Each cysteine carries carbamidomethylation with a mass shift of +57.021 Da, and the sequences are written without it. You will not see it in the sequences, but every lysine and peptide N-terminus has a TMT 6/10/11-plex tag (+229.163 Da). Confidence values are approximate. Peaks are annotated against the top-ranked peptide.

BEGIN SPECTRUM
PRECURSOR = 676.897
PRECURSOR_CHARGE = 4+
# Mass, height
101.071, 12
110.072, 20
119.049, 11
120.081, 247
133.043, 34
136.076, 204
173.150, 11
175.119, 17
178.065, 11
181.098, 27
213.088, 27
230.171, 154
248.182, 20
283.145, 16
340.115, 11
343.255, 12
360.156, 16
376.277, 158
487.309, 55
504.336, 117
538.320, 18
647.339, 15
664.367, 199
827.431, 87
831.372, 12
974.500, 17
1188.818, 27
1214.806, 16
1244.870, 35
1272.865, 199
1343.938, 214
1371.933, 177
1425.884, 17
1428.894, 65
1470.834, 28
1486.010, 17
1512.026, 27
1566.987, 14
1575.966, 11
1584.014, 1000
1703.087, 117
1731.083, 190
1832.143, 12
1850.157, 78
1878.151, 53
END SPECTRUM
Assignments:
m/z 376.277: y1 +K
m/z 504.336: y2 +Q
m/z 664.367: y3 +C
m/z 827.431: y4 +Y
m/z 974.500: y5 +F
m/z 343.255: b1 +I
m/z 1272.865: b5
m/z 1371.933: b6 +V
m/z 1584.014: b8 +PD
m/z 1731.083: b9 +F
m/z 1878.151: b10 +F
m/z 487.309: y2-17
m/z 647.339: y3-17
m/z 1566.987: b8-17
m/z 1244.870: a5
m/z 1343.938: a6
m/z 1703.087: a9
m/z 1850.157: a10
m/z 213.088: internal-PD
m/z 360.156: internal-PDF
m/z 101.071: imm Q
m/z 120.081: imm F
m/z 133.043: imm C(cam)
m/z 136.076: imm Y
m/z 230.171: whole tag
Rank 1: IKKTNVPDFFYCQK (high)
Matched intensity: 90%
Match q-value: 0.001
From protein: PHD finger protein 23 (PHF23, Q9BUL5)
Protein's organism: Homo sapiens

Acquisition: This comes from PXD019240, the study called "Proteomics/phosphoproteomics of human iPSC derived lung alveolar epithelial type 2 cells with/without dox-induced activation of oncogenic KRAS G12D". Derived from Homo sapiens. Conditions of this sample: strain: iPSC line with NKX2-1 GFP and SFTPC tdTomato reporters; material: iPSC-derived alveolar epithelial type 2 cells; genotype: doxycycline-inducible KRAS G12D in AAVS1; extract: whole proteome; tmt mix: doxycycline vs vehicle. The proteins had been digested by trypsin. Instrument used: Q Exactive HF-X. Fragment m/z values are singly charged equivalents where a charge could be assigned, and as recorded otherwise.